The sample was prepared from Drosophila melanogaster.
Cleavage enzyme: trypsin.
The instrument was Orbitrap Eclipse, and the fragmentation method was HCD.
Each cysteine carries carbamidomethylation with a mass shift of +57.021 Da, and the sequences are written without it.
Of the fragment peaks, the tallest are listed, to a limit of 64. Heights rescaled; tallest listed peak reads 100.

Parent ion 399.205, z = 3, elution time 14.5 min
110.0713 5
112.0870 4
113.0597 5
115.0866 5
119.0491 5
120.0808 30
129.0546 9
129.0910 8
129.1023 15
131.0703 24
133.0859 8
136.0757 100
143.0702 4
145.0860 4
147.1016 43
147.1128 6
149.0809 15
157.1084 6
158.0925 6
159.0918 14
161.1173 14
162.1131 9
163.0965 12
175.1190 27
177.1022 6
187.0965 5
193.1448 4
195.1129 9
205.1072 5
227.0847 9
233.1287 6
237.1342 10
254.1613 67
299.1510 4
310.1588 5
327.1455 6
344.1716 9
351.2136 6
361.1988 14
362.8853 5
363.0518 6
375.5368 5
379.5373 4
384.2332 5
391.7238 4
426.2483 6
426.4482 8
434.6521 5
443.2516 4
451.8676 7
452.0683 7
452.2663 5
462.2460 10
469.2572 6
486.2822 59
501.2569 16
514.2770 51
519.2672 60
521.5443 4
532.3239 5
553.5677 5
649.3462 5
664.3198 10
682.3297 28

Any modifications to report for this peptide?
No modifications to list.

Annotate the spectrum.
175.1190: y1 +R; 361.1988: y2 +W; 462.2460: y3 +T; 519.2672: y4 +G; 682.3297: y5 +Y; 254.1613: b2 +RP; 351.2136: b3 +P; 514.2770: b4 +Y; 157.1084: y1-H2O; 158.0925: y1-NH3; 344.1716: y2-NH3; 501.2569: y4-H2O; 664.3198: y5-H2O; 237.1342: b2-NH3; 486.2822: a4; 195.1129: internal PP; 112.0870: Imm-R-NH3; 136.0757: Imm-Y; 159.0918: Imm-W

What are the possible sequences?
RPPYYGTWR
Estimated confidence: very high

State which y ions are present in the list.
y1, y2, y3, y4 and y5.

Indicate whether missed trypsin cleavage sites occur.
No missed cleavages.